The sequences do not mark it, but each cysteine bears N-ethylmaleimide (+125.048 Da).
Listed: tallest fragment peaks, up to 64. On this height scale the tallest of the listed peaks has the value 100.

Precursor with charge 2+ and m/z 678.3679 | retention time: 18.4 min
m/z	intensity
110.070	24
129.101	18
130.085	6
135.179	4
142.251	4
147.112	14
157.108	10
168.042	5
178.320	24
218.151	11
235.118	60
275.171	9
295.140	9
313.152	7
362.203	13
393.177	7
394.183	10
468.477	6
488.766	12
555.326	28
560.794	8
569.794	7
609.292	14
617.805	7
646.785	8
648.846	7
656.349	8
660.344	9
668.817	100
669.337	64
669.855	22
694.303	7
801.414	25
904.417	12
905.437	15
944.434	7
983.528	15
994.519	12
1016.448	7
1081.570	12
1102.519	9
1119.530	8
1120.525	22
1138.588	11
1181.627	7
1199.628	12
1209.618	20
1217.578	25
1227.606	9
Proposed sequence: RPSTLPPSSASGAK (0.90)
Mods: none; Molecular formula: C57H98N18O20; Mass error: +0.6 ppm; Matched intensity: 32%; Cleavages seen: 6 of 13; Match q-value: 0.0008
Fragment annotation: 147.112 y1, 218.151 y2, 275.171 y3, 362.203 y4, 801.414 y9, 1199.628 y13, 555.326 b5, 994.519 b10, 1081.570 b11, 1138.588 b12, 569.794 b12(2+), 1209.618 b13, 129.101 y1-H2O, 130.085 y1-NH3, 1181.627 y13-H2O, 488.766 b10-H2O(2+), 560.794 b12-H2O(2+), 669.855 parent-NH3(2+)

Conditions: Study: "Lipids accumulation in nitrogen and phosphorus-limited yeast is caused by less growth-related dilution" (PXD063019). Organisms in this study: Yarrowia lipolytica and Rhodotorula toruloides. Recorded for this sample: strain: IFO0880; material: cells; method: label-free data-dependent acquisition, Orbitrap Fusion Lumos. Digestion was done with trypsin. Ions fragmented via HCD.